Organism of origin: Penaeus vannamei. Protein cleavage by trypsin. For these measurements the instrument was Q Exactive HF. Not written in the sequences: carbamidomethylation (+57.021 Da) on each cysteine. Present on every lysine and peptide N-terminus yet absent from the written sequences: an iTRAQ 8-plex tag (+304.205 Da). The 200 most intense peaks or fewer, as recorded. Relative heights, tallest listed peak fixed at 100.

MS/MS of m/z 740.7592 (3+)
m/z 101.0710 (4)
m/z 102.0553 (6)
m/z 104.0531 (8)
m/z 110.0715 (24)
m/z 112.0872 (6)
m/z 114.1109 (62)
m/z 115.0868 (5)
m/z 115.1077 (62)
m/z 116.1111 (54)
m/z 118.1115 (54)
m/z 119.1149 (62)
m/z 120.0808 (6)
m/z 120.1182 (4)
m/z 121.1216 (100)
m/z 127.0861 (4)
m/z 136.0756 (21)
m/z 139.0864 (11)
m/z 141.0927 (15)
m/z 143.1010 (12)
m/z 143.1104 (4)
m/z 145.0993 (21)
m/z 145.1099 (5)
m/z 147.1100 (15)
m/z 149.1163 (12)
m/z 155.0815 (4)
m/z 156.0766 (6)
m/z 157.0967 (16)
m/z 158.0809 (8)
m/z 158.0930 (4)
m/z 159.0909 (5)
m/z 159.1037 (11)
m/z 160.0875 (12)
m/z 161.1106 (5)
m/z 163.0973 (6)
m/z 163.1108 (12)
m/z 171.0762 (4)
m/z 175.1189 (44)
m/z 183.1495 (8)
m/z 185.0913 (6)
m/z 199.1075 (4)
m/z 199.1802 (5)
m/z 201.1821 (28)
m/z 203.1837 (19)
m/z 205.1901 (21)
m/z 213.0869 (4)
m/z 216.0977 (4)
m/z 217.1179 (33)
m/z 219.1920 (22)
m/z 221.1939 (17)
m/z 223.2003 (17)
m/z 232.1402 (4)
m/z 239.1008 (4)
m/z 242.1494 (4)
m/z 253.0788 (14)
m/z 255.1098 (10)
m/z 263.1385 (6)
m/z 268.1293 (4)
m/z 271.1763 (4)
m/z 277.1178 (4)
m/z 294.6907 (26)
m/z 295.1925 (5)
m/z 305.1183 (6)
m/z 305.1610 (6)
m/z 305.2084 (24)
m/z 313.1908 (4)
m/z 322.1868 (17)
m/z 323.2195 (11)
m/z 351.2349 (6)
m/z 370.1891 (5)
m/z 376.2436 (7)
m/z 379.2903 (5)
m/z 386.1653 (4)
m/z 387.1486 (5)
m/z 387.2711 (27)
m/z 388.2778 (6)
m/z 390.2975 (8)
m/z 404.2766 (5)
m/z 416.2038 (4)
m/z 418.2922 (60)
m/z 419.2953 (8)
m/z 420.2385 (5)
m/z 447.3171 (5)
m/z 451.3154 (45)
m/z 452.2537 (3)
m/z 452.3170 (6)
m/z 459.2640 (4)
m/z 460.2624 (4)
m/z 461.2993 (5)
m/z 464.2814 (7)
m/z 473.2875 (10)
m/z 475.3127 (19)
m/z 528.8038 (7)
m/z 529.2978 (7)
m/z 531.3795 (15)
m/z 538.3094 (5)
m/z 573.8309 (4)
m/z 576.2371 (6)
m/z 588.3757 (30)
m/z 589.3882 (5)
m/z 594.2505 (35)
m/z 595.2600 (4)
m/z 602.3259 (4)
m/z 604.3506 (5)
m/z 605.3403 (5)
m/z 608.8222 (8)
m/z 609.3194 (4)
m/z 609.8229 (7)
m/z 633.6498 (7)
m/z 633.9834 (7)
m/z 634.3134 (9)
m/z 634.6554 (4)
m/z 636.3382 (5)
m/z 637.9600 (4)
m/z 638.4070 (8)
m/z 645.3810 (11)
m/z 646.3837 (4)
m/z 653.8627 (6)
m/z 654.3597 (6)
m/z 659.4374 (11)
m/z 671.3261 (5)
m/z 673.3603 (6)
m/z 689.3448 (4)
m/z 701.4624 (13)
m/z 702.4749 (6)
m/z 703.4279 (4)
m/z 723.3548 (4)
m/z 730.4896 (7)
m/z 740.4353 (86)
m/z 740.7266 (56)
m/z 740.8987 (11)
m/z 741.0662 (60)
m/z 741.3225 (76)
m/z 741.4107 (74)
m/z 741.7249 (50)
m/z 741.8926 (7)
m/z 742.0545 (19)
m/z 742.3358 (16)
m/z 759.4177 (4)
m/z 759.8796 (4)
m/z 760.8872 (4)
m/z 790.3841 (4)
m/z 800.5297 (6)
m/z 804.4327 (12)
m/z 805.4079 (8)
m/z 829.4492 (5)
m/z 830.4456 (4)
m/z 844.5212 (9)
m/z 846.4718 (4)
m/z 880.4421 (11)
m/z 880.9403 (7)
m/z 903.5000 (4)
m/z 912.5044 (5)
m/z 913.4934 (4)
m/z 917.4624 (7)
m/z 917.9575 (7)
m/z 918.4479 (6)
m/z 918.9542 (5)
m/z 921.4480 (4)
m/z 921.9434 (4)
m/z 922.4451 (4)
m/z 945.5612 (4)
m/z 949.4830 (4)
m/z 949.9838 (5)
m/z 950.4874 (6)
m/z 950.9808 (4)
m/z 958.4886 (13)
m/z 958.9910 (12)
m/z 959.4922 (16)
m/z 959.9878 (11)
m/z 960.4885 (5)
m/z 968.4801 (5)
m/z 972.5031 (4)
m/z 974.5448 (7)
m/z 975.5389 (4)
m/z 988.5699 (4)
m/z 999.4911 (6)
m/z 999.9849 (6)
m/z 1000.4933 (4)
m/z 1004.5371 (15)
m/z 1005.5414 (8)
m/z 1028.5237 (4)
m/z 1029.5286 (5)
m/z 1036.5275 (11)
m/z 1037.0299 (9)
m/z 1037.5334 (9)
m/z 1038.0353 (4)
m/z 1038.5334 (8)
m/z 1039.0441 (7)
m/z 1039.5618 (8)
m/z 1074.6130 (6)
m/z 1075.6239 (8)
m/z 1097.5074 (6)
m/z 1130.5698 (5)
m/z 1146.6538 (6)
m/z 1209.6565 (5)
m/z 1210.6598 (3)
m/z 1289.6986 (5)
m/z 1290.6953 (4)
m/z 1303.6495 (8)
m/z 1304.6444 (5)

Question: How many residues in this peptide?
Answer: Peptide length = 15 residues.

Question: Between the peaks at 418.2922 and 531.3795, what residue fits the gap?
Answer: A difference of 113.0873 is observed; it matches leucine or isoleucine (L/I), residue mass 113.0841.

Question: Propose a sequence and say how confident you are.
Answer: IIQANTEASGMVLHK
Match probability: 99%

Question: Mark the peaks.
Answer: imm. Q (101.0710) | imm. E (102.0553) | imm. M (104.0531) | imm. H (110.0715) | reporter (114.1109) | reporter (115.1077) | reporter (116.1111) | reporter (118.1115) | reporter (119.1149) | reporter (120.1182) | reporter (121.1216) | int. ASG (216.0977) | y2(2+) (294.6907) | y2(2+) isotope (295.1925) | y3(2+) (351.2349) | a1 (390.2975) | b1 (418.2922) | b1 isotope (419.2953) | y1 (451.3154) | y1 isotope (452.3170) | b2 (531.3795) | y7(2+) (538.3094) | y8(2+) (573.8309) | y2 (588.3757) | b3 (659.4374) | y3 (701.4624) | b4 (730.4896) | y4 (800.5297) | b5 (844.5212) | b6 (945.5612) | b7 (1074.6130) | y7 (1075.6239) | y8 (1146.6538) | b10 (1289.6986) | b10 isotope (1290.6953)

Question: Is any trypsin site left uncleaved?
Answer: Missed sites: 0.

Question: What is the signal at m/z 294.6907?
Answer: The signal at m/z 294.6907 is annotated y2(2+): the last 2 residues (HK), charge 2+.